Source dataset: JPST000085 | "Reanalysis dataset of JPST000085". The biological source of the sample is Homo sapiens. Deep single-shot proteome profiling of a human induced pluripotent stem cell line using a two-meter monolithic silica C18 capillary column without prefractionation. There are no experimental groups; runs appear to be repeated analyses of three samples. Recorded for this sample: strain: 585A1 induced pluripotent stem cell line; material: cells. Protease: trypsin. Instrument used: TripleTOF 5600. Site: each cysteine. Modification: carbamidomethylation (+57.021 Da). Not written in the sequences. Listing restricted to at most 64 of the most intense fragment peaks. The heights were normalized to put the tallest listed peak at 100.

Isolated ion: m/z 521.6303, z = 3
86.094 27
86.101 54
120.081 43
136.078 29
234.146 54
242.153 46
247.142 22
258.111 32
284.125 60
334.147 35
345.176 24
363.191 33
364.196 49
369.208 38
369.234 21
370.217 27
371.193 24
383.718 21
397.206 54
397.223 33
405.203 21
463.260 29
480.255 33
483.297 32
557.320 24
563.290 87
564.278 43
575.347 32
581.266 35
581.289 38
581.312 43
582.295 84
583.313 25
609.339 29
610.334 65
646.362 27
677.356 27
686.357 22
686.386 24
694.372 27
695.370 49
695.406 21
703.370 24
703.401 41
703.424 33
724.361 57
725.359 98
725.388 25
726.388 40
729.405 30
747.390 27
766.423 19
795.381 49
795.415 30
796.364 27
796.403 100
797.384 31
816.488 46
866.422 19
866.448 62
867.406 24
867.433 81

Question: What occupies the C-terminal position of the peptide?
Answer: Lysine, written K.

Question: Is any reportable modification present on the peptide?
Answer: Modifications to report: none.

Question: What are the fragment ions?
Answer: 234.146 (y2 +SK), 575.347 (y5 +ELV), 703.401 (y6 +Q), 816.488 (y7 +L), 242.153 (b2 +LQ), 483.297 (b4 +LQ), 646.362 (b5 +Y), 686.386 (y6-NH3), 729.405 (b6-H2O), 86.094 (Imm-L/I), 136.078 (Imm-Y)

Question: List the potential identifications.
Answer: LQLQYTLQELVSK
Assignment confidence: confident

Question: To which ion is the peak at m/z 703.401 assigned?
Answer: m/z 703.401: y6, the last 6 residues (QELVSK), charge 1+.